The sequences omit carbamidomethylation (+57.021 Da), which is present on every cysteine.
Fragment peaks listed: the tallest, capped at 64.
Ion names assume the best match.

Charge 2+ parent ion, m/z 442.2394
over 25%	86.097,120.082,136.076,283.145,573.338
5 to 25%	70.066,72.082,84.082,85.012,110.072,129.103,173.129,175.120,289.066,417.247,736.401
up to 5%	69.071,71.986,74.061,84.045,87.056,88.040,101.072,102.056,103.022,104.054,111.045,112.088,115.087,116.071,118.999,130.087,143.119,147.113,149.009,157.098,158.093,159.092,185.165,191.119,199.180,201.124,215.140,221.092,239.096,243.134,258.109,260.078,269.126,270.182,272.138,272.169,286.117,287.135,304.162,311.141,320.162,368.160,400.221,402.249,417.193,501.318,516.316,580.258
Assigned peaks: Imm-V (72.08), Imm-E-18 (84.05), Imm-L/I (86.10), Imm-E (102.06), Imm-R-17 (112.09), Imm-F (120.08), internal GV-28 (129.10), Imm-Y (136.08), internal GV (157.10), y1-17 (158.09), y1 (175.12), internal LE-28 (215.14), internal YG (221.09), internal LE (243.13), internal GVL (270.18), a2 (283.15), y2-17 (287.14), y2 (304.16), b2 (311.14), internal YGV (320.16), b3 (368.16), y3-17 (400.22), y3 (417.25), y4 (516.32), y5 (573.34), y6 (736.40)
What it could be:
- FYGVLER (firm, 99%)
Modified residues: none; Error: +4.9 ppm; Intensity explained: 76%; Bond coverage: 6 of 6; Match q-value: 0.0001; Source protein: Small ribosomal subunit protein uS4 (rpsD, A0A2C9CID0); Species: Kuenenia stuttgartiensis; Order not shown by the fragments: none

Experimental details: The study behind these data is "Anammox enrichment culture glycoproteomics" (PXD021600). The study covers Candidatus Kuenenia stuttgartensis and Candidatus Brocadia sapporoensis. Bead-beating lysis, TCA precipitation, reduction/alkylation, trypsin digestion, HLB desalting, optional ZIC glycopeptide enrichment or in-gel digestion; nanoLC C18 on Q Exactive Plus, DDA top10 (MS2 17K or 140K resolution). Sample details: material: enrichment culture biomass. Proteins were cut into peptides with trypsin. Which fragmentation method? HCD.